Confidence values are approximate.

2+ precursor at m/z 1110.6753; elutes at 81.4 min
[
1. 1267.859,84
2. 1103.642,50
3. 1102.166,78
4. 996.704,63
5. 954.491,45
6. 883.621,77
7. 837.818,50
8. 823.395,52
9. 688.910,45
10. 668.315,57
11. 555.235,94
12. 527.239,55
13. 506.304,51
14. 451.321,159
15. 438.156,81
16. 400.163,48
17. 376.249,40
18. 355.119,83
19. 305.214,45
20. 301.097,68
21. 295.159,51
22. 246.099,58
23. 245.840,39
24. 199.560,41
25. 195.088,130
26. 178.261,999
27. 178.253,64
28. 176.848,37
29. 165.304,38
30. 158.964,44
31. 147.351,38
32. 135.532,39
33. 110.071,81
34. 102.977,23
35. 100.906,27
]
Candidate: HGC[Carbamidomethyl]TVLTALGTILK[TMTpro]K[TMTpro] [firm, 99%]
Calculated monoisotopic mass: 2219.3321 Da
Bonds covered: 8 of 14
Marked peaks: imm H 110.071 | b2+ 195.088 | whole tag 305.214 | b3+ 355.119 | b4-H2O+ 438.156 | y1+ 451.321 | a5+ 527.239 | b5+ 555.235 | b6+ 668.315 | y2+ 883.621 | y3+ 996.704 | precursor-NH3++ 1102.166 | y6+ 1267.859

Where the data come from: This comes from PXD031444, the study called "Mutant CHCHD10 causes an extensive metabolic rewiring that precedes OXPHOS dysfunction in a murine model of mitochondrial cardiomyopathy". The biological source of the sample is Mus musculus. Conditions of this sample: material: heart. Protease used: trypsin. Tandem mass spectra were obtained on Orbitrap Fusion Lumos by means of HCD fragmentation.